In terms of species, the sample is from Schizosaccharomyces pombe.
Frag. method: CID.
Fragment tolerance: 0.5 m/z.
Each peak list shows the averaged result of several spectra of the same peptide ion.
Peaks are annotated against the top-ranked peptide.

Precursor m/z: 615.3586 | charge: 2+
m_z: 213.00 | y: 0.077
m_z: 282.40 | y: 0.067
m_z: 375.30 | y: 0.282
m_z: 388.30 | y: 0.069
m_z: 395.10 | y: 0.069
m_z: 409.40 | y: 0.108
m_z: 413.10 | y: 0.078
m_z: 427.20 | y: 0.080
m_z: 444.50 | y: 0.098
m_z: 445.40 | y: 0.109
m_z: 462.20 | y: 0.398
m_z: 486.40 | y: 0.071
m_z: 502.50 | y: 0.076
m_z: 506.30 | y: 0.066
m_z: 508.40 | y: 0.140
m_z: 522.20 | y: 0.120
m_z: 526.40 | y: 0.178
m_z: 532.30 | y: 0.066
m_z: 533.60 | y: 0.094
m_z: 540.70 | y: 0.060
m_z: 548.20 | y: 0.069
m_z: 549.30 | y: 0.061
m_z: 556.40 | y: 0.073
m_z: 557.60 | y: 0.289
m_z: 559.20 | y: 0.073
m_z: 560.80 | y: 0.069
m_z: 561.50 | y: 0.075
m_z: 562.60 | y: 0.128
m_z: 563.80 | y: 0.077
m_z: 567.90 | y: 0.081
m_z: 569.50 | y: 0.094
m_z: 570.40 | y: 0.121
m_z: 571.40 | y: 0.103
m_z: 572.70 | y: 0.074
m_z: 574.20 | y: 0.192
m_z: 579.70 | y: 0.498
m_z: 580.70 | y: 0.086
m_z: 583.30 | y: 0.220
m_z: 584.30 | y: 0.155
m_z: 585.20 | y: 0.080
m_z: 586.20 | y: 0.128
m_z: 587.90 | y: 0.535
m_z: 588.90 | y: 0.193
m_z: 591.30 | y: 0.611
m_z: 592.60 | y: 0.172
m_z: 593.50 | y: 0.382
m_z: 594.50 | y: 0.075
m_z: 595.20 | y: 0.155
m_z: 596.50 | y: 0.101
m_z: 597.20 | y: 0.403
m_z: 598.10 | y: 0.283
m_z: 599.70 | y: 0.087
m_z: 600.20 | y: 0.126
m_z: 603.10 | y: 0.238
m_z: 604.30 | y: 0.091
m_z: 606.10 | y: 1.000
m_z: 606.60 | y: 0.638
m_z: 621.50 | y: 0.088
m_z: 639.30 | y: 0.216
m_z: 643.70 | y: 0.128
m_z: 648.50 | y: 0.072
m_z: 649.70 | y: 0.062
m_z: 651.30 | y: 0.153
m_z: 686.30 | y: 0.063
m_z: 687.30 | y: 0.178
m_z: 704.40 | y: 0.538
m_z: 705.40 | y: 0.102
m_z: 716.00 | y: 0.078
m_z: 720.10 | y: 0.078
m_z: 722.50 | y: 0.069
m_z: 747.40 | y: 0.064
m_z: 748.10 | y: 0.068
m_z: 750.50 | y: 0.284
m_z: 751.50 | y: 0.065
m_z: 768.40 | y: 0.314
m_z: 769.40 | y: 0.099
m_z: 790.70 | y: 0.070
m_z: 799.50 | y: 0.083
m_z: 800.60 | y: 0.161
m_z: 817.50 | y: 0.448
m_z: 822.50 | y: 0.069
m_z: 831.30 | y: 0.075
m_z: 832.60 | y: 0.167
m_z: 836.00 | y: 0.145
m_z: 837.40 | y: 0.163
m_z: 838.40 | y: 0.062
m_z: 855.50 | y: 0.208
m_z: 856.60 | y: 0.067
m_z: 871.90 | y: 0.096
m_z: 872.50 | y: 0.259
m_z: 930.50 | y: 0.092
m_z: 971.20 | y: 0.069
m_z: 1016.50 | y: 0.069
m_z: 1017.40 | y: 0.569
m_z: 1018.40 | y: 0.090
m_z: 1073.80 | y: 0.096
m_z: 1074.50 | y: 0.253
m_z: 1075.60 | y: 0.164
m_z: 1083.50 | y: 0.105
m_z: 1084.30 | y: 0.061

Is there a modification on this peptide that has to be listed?
No, none.

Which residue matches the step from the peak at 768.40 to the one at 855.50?
A residue mass of 87.03, that of serine (S), matches the observed gap of 87.10.

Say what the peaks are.
375.30 -> y3, 462.20 -> y4, 591.30 -> y5, 704.40 -> y6, 817.50 -> y7, 409.40 -> y7²⁺, 930.50 -> y8, 1017.40 -> y9, 526.40 -> b5, 768.40 -> b7, 855.50 -> b8, 686.30 -> y6-H2O, 687.30 -> y6-NH3, 508.40 -> b5-H2O, 621.50 -> b6-H2O, 750.50 -> b7-H2O, 606.10 -> precursor-H2O²⁺, 705.40 -> y6 M+1, 751.50 -> b7-H2O M+1, 769.40 -> b7 M+1, 856.60 -> b8 M+1, 1018.40 -> y9 M+1

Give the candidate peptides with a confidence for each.
LVSIILESNNK (secure)

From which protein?
GID complex subunit 7 (gid7, Q9UT85), residues 117 to 127.

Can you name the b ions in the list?
b5, b7 and b8.

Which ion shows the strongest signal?
The signal at m/z 606.10 corresponds to precursor-H2O²⁺, namely the whole peptide after loss of water.